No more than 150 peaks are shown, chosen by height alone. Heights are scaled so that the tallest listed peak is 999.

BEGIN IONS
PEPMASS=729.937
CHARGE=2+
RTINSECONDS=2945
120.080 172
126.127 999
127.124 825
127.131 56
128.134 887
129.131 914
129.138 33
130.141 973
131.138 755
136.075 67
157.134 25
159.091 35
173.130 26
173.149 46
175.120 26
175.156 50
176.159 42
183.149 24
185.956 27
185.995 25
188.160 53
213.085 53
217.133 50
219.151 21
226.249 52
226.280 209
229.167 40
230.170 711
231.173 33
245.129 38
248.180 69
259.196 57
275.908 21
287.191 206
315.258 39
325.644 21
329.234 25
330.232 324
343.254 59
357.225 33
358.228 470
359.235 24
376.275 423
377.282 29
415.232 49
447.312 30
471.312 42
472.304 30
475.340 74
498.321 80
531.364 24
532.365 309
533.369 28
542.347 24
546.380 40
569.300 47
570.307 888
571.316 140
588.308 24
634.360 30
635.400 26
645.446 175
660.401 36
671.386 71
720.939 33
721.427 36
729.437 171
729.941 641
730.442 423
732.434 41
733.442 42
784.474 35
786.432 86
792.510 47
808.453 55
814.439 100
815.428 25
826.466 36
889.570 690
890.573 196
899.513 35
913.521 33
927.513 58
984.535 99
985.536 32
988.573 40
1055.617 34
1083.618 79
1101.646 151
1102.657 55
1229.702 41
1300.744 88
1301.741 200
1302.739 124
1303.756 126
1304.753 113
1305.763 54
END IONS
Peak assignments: F immonium at 120.08; tag reporter at 126.13; tag reporter at 127.12; tag reporter at 127.13; tag reporter at 128.13; tag reporter at 129.13; tag reporter at 129.14; tag reporter at 130.14; tag reporter at 131.14; int PD at 213.09; int PF-CO at 217.13; tag ion at 230.17; tag ion+i at 231.17; int PF at 245.13; a1 at 259.20; b1 at 287.19; a2 at 330.23; b2 at 358.23; y1 at 376.28; int PFLG at 415.23; y2 at 475.34; y3 at 532.37; y3+i at 533.37; b4 at 570.31; y4 at 645.45; precursor-H2O(2+) at 720.94; precursor-NH3(2+) at 721.43; precursor(2+) at 729.94; precursor(2+)+i at 730.44; y5 at 792.51; y6 at 889.57; y6+i at 890.57; a7 at 899.51; b7 at 927.51; b8 at 984.54; b8+i at 985.54; y8 at 1101.65; y8+i at 1102.66
Candidates:
1. (tmt)-GAPDPFLGVK(tmt): 0.99
PTMs: a TMT 6/10/11-plex tag on the N-terminus and a TMT 6/10/11-plex tag on K10
Formula: C63[13C]8H113N13[15N]2O17
Theoretical neutral mass: 1457.8648 Da
Intensity explained: 79%
Bond coverage: 8 of 9
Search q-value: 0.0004
Protein: Chondroitin sulfate glucuronyltransferase (CHPF2, Q9P2E5)
Location: 537-546
Protein's organism: Homo sapiens
Measured neutral mass: 1457.859 Da
Residues the ladder does not order: P3-D4

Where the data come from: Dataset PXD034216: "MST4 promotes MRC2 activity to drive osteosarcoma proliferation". In terms of species, the sample is from Homo sapiens. Digestion enzyme: trypsin. These are HCD spectra acquired on Orbitrap Fusion.